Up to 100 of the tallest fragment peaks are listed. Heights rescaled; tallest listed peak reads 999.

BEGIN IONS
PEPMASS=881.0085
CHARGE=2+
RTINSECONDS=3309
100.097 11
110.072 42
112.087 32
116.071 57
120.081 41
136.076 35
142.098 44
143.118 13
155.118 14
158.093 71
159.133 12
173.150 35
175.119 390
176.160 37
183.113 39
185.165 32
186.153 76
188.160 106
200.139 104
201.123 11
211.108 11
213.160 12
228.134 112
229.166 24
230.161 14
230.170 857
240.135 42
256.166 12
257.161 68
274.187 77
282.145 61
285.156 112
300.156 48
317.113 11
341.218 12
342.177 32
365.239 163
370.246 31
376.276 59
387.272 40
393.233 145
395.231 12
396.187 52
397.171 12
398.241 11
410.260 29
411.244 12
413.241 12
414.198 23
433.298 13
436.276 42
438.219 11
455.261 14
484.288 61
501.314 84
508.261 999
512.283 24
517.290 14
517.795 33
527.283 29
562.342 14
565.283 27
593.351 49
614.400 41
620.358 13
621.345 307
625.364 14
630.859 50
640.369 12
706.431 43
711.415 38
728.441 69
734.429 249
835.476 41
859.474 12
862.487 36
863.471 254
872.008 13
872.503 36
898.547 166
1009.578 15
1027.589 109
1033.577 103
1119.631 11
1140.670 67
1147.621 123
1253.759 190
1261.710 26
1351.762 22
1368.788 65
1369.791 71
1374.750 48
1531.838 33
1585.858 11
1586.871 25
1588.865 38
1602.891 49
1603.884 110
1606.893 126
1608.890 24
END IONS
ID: (+229.16)-YDLLEK(+42.01)NINIVR [fairly confident]
Mods: a TMT 6/10/11-plex tag on the N-terminus and acetylation on K6; Elemental formula: C77[13C]4H134N19[15N]O23; Error: -0.6 ppm; Intensity explained: 81%; Backbone bonds with an ion: 11 of 11; From protein: Aconitate hydratase, mitochondrial (Aco2, Q99KI0); Protein positions: 45-56; Order not shown by the fragments: none
Annotated peaks: immonium R-NH3 = 112.087 | immonium Y = 136.076 | immonium K(ac) = 143.118 | y1-NH3 = 158.093 | y1 = 175.119 | int IV-CO = 185.165 | int NI-CO = 200.139 | int IV = 213.160 | int NI = 228.134 | intact tag = 230.170 | y2-NH3 = 257.161 | y2 = 274.187 | int EK(+42.01)-H2O = 282.145 | int K(+42.01)N = 285.156 | int EK(+42.01) = 300.156 | int INI = 341.218 | int NIN = 342.177 | a1 = 365.239 | y3-NH3 = 370.246 | y3 = 387.272 | b1 = 393.233 | int LEK(+42.01)-H2O = 395.231 | int EK(+42.01)N-H2O = 396.187 | int K(+42.01)NI = 398.241 | int LEK(+42.01) = 413.241 | int EK(+42.01)N = 414.198 | int NINI = 455.261 | y4-NH3 = 484.288 | y4 = 501.314 | b2 = 508.261 | int K(+42.01)NIN = 512.283 | b6^2+ = 517.290 | int LEK(+42.01)N = 527.283 | a3 = 593.351 | y5 = 614.400 | b3 = 621.345 | b8^2+ = 630.859 | a4 = 706.431 | y6-NH3 = 711.415 | y6 = 728.441 | b4 = 734.429 | a5 = 835.476 | b5 = 863.471 | precursor-H2O^2+ = 872.008 | precursor-NH3^2+ = 872.503 | y7 = 898.547 | y8-H2O = 1009.578 | y8 = 1027.589 | b6 = 1033.577 | a7 = 1119.631 | y9 = 1140.670 | b7 = 1147.621 | y10 = 1253.759 | y11-NH3 = 1351.762 | y11 = 1368.788 | y11 M+1 = 1369.791 | b9 = 1374.750

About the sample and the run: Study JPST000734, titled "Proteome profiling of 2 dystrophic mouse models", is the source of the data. This sample is of Mus musculus origin. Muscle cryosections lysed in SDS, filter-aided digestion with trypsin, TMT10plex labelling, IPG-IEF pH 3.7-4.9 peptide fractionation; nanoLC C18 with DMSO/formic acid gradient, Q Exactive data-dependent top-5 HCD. Sample details: strain: C57BL/6 background; material: tibialis anterior muscle; health: mixed: healthy and Duchenne muscular dystrophy models; time: 80 weeks of age; multiplexed genotypes: wild type, mdx, mdx52 (3 mice each); fraction: IEF fraction 36. Cleavage enzyme: trypsin. Peptides were fragmented with HCD and the spectra were recorded on Q Exactive.